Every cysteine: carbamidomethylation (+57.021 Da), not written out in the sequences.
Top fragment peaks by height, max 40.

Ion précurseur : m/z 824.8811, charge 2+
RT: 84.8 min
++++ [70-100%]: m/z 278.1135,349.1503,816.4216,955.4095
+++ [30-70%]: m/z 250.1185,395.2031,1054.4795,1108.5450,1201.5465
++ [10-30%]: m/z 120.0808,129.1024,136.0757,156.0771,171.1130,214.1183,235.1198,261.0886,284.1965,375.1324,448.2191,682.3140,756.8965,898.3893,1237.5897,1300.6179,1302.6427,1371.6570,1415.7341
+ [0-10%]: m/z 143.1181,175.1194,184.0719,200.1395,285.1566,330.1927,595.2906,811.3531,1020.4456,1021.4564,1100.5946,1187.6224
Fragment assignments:
120.0808 → imm(F)
136.0757 → imm(Y)
143.1181 → int AV-CO
171.1130 → int AV
175.1194 → y1
250.1185 → a2
261.0886 → b2-NH3
278.1135 → b2
349.1503 → b3
395.2031 → y3
448.2191 → b4
595.2906 → b5
682.3140 → y6
811.3531 → y7
898.3893 → y8
955.4095 → y9
1021.4564 → b10-NH3
1054.4795 → y10
1201.5465 → y11
1300.6179 → y12
1371.6570 → y13
Plausible peptides:
1. NYAVFVGSEATDYGR (prob. 0.99)
Molecular formula: C73H105N19O25 | Error: -3.2 ppm | Matched intensity: 66% | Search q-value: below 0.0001 | Protein: Reticulocalbin-3 (NEMVEDRAFT_v1g190767, A7SKE6) | Observed mass: 1647.748 Da | Residues the ladder does not order: N1-Y2, A10-D12, Y13-G14

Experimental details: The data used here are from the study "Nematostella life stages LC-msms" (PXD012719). The sample material stems from Nematostella vectensis. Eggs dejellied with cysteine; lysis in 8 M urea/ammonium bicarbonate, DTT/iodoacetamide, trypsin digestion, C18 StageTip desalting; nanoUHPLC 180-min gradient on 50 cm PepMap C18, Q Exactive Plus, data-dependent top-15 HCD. Cleavage enzyme: trypsin. Frag. method: HCD.